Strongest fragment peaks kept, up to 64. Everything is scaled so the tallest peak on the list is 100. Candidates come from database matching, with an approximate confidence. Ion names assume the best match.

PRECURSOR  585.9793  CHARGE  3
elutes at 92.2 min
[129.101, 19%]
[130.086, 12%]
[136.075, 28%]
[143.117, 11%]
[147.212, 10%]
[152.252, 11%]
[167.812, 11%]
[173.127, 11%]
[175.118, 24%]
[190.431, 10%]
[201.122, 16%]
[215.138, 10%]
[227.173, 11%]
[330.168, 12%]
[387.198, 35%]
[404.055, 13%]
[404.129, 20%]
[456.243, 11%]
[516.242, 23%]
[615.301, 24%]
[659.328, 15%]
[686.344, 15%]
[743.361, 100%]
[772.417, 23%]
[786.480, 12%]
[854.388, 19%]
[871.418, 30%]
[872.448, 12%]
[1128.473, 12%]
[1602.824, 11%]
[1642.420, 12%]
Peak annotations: y1+ = 175.118, internal-II = 227.173, y3+ = 387.198, y4+ = 516.242, y5+ = 615.301, b7+ = 659.328, y6+ = 686.344, y7+ = 743.361, b8+ = 772.417, y8-NH3+ = 854.388, y8+ = 871.418
Putative peptide: TSSNVLGIIQGAVEPDR 99%
Mods: none; Bond coverage: 9 of 16; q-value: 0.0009; Neutral mass: 1754.916 Da; Stretches of unproven order: T1-G7, P15-D16

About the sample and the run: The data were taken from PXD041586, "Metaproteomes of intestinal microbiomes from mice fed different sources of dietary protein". Conditions of this sample: strain: C57BL/6J; material: feces; treatment: 20% casein protein diet. Digestion was done with trypsin. MS2 spectra: HCD, acquired on Q Exactive HF.